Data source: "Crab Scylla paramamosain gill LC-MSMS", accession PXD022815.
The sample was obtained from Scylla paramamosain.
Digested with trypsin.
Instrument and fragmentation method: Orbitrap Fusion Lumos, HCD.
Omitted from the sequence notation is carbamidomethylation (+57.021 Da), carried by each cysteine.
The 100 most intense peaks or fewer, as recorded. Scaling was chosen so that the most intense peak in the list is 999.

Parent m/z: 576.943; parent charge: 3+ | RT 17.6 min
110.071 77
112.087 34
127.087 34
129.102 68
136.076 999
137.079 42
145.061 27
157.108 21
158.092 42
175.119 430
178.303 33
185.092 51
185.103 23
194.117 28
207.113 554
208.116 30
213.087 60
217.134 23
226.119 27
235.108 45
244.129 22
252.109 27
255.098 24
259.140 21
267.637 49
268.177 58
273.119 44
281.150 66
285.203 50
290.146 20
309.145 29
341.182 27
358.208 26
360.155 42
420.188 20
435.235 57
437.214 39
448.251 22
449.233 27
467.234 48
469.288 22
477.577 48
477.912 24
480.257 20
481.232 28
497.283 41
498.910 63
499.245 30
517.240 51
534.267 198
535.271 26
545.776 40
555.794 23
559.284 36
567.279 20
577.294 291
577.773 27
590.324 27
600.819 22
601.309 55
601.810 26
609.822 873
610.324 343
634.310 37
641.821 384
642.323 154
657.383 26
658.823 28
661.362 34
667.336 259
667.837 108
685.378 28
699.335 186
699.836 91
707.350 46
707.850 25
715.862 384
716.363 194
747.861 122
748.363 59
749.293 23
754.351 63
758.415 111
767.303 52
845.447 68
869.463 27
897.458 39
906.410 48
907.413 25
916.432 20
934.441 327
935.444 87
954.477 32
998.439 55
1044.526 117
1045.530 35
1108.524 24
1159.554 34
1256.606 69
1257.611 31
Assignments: [(112.09, "immonium R-NH3"), (136.08, "immonium Y"), (137.08, "immonium Y 13C"), (157.11, "y1-H2O"), (158.09, "y1-NH3"), (175.12, "y1"), (185.09, "int PD-CO"), (207.11, "a2"), (208.12, "a2 13C"), (213.09, "int PD"), (235.11, "b2"), (244.13, "int DK"), (267.64, "y4^2+"), (273.12, "y2-NH3"), (285.20, "int KR"), (290.15, "y2"), (341.18, "int PDK"), (360.16, "int PFD"), (420.19, "y3-NH3"), (437.21, "y3"), (497.28, "int PDKR"), (498.91, "y12^3+"), (499.25, "y12^3+ 13C"), (517.24, "y4-NH3"), (534.27, "y4"), (535.27, "y4 13C"), (609.82, "y10-CH4SO^2+"), (610.32, "y10-CH4SO^2+ 13C"), (641.82, "y10^2+"), (642.32, "y10^2+ 13C"), (667.34, "y11-CH4SO^2+"), (667.84, "y11-CH4SO^2+ 13C"), (699.34, "y11^2+"), (699.84, "y11^2+ 13C"), (715.86, "y12-CH4SO^2+"), (716.36, "y12-CH4SO^2+ 13C"), (747.86, "y12^2+"), (748.36, "y12^2+ 13C"), (754.35, "y6"), (934.44, "y8-CH4SO"), (935.44, "y8-CH4SO 13C"), (998.44, "y8")]
Leading candidate: AYPDKRPM(ox)GYPFDR - 99%
Mods: oxidation on M8
Formula: C78H113N21O22S
Share of listed intensity explained: 73%
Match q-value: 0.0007
Precursor neutral mass: 1727.807 Da
Order taken from the database: A1-Y2, K5-R6, P7-M8, G9-Y10